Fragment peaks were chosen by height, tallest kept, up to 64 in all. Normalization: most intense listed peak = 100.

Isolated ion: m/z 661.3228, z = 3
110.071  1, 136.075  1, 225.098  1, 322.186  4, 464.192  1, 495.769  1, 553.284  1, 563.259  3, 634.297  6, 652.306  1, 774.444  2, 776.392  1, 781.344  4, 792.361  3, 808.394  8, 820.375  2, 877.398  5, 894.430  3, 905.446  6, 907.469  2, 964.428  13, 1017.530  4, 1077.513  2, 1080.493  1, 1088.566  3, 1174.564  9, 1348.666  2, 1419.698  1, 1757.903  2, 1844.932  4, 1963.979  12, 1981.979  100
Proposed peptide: (cam)-HKQEDIPISGWAVEC(cam)R, probability 45% or H(cam)KQEDIPISGWAVEC(cam)R, probability 20%
Observed mass: 1980.947 Da
Peaks accounted for, assuming the first:
110.071  1 imm H, 136.075  1 ?, 225.098  1 ?, 322.186  4 ?, 464.192  1 y3+, 495.769  1 ?, 553.284  1 b9++, 563.259  3 y4+, 634.297  6 y5+, 652.306  1 ?, 774.444  2 ?, 776.392  1 ?, 781.344  4 ?, 792.361  3 ?, 808.394  8 b6+, 820.375  2 y6+, 877.398  5 y7+, 894.430  3 ?, 905.446  6 b7+, 907.469  2 ?, 964.428  13 y8+, 1017.530  4 ?, 1077.513  2 y9+, 1080.493  1 ?, 1088.566  3 ?, 1174.564  9 y10+, 1348.666  2 b11+, 1419.698  1 b12+, 1757.903  2 ?, 1844.932  4 ?, 1963.979  12 ?, 1981.979  100 ?

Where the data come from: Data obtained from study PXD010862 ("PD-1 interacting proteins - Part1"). Derived from Mus musculus. The digesting enzyme was trypsin. Which instrument? Orbitrap Fusion Lumos. Peaks come from MaxQuant's processed lists, in which most multiply charged fragments are given as 1+.